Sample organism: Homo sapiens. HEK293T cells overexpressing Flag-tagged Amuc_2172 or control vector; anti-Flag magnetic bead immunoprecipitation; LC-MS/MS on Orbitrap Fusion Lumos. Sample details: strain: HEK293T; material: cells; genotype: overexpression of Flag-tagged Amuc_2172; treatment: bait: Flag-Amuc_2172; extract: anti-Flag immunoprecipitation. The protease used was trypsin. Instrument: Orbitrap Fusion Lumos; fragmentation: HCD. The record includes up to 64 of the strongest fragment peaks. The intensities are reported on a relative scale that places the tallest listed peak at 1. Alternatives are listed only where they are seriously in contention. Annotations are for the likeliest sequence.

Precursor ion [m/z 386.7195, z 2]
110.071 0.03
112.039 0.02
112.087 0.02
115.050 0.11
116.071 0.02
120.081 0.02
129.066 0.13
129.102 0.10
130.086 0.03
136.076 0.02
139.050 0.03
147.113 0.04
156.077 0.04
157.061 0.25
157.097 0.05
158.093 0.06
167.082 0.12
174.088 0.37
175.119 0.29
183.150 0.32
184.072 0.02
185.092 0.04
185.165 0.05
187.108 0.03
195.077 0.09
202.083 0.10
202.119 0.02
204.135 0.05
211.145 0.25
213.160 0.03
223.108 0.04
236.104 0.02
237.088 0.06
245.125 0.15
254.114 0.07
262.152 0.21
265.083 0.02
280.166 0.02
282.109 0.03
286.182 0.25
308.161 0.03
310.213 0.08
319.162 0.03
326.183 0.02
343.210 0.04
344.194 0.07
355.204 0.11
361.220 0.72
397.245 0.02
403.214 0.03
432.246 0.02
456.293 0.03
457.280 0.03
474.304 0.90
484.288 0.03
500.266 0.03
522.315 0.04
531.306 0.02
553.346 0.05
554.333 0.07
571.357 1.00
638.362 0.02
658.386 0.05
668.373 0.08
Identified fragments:
175.12  y1 +R
262.15  y2 +S
361.22  y3 +V
474.30  y4 +L
571.36  y5 +P
286.18  y5(2+)
658.39  y6 +S
202.08  b2 +NS
158.09  y1-17
245.13  y2-17
343.21  y3-18
344.19  y3-17
456.29  y4-18
457.28  y4-17
553.35  y5-18
554.33  y5-17
184.07  b2-18
282.11  b3-17
174.09  a2
157.10  SP-28 internal
167.08  SP-18 internal
183.15  PL-28 internal
185.09  SP internal
185.17  LV-28 internal
187.11  VS internal
211.15  PL internal
213.16  LV internal
310.21  PLV internal
397.25  SPLV internal
112.09  R-17 immonium
Potential peptides:
* NSPLVSR (confidence 99%)
Mods: none; Molecular formula: C32H57N11O11; Theoretical neutral mass: 771.4239 Da; Share of listed intensity explained: 76%; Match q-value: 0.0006; Protein: Malate dehydrogenase, mitochondrial (MDH2, P40926); Protein's organism: Homo sapiens; Neutral mass: 771.424 Da; Stretches of unproven order: none